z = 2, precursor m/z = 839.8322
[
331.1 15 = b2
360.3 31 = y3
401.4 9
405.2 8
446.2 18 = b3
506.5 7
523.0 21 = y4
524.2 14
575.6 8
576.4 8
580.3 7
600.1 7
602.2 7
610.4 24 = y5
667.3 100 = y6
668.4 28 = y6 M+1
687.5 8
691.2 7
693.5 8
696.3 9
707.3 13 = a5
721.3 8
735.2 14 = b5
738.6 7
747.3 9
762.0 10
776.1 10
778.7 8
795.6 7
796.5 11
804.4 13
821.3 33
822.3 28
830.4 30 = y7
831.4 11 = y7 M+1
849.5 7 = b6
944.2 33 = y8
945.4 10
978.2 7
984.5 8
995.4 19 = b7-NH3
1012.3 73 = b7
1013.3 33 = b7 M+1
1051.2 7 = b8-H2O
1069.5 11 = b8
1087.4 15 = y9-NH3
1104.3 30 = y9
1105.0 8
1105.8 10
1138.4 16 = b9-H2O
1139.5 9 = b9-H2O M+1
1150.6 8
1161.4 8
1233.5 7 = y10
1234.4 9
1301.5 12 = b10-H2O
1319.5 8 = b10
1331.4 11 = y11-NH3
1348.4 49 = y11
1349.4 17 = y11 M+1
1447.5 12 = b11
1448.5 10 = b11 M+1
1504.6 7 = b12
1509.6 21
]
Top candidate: [Carbamidomethyl]-IC[Carbamidomethyl]DEC[Carbamidomethyl]NYGSYQGR
Estimated probability: 0.90
Mods: carbamidomethylation on the N-terminus, carbamidomethylation on C2 and carbamidomethylation on C5 | Chemical formula: C67H99N21O26S2 | Precursor mass error: -0.8 ppm | Stretches of unproven order: I1-C2

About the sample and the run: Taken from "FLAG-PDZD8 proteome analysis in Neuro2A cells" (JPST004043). Organism: Mus musculus. The study identifies proteins that bind PDZD8 in mouse Neuro2A cells. FLAG-PDZD8 complexes were purified with anti-FLAG antibody from cells stably expressing FLAG-PDZD8 or a control vector, and peptides found in the control were subtracted from those in the FLAG-PDZD8 pull-down. Sample conditions: strain: Neuro2A; material: anti-FLAG immunoprecipitate from whole cell extract; extract: anti-FLAG affinity purification, SDS-PAGE. For digestion, trypsin was used. Acquisition instrument: LTQ Orbitrap. Fragments were measured at unit resolution, so match them within 0.5 m/z.